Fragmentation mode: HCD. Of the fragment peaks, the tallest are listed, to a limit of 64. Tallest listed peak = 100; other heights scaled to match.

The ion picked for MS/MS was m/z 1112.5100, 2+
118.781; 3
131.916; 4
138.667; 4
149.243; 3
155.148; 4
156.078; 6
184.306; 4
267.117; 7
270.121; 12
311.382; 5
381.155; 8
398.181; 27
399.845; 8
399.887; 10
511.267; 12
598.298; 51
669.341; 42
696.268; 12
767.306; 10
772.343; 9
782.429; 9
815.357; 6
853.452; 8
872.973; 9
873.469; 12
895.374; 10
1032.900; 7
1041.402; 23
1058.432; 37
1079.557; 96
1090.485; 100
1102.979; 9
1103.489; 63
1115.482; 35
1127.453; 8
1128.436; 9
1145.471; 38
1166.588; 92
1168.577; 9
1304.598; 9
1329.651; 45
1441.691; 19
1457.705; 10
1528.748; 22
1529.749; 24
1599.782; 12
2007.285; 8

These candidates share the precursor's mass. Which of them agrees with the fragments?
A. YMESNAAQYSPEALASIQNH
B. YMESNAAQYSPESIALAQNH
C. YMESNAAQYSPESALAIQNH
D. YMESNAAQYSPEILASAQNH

YMESNAAQYSPEALASIQNH, listed as A. Matched b and y fragment ions: 19 for A, 15 for B, 16 for C and 15 for D.

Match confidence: near certain, 99%
Annotated peaks: 156.078 (y1), 267.117 (a2), 270.121 (y2), 381.155 (y3-NH3), 398.181 (y3), 511.267 (y4), 598.298 (y5), 669.341 (y6), 696.268 (b6), 767.306 (b7), 782.429 (y7), 853.452 (y8), 895.374 (b8), 1041.402 (b9-NH3), 1058.432 (b9), 1079.557 (y10), 1103.489 (prec-H2O++), 1127.453 (b10-H2O), 1128.436 (b10-NH3), 1145.471 (b10), 1166.588 (y11), 1329.651 (y12), 1457.705 (y13), 1528.748 (y14), 1529.749 (y14 isotope), 1599.782 (y15)